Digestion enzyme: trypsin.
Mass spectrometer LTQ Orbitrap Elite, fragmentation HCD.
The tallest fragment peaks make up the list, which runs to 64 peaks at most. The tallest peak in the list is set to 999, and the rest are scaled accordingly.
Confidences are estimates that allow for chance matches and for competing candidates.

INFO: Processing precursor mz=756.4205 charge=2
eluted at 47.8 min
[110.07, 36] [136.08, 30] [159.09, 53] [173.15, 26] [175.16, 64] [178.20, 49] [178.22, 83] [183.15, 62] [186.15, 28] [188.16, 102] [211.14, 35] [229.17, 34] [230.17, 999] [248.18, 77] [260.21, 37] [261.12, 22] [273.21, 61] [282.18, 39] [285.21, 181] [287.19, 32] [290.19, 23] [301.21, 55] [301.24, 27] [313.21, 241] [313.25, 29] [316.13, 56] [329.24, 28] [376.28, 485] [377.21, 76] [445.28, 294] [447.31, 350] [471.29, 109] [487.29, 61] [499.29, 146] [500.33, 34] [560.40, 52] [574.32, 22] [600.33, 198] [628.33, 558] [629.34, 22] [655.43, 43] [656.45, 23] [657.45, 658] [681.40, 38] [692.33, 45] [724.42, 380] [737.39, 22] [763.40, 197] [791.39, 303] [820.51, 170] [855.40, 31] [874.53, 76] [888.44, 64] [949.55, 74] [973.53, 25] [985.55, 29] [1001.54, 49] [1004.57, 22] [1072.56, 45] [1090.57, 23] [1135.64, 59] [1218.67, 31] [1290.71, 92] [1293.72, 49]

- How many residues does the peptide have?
  Residues: 8.

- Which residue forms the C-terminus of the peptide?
  Lysine, i.e. K.

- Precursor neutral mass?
  Applying (m/z − 1.00728) × 2 yields 1510.826 Da.

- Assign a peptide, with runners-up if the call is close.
  [TMT6plex]-M[Oxidation]WEYPIAK[TMT6plex]
Chance of being right: 99%
Next best: none

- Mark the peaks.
  immonium Y = 136.08 | immonium W = 159.09 | cleaved tag = 230.17 | int PIA = 282.18 | y1 = 376.28 | b1 = 377.21 | y2 = 447.31 | b2-CH4SO = 499.29 | y3 = 560.40 | b3-CH4SO = 628.33 | y4 = 657.45 | b3 = 692.33 | prec-CH4SO^2 = 724.42 | b4-CH4SO = 791.39 | y5 = 820.51 | b4 = 855.40 | b5-CH4SO = 888.44 | y6 = 949.55 | b6-CH4SO = 1001.54 | b7-CH4SO = 1072.56 | y7 = 1135.64

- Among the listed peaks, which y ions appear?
  y1, y2, y3, y4, y5, y6 and y7.

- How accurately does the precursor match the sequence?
  From the calculated m/z, 756.4203, an error of +0.3 ppm follows.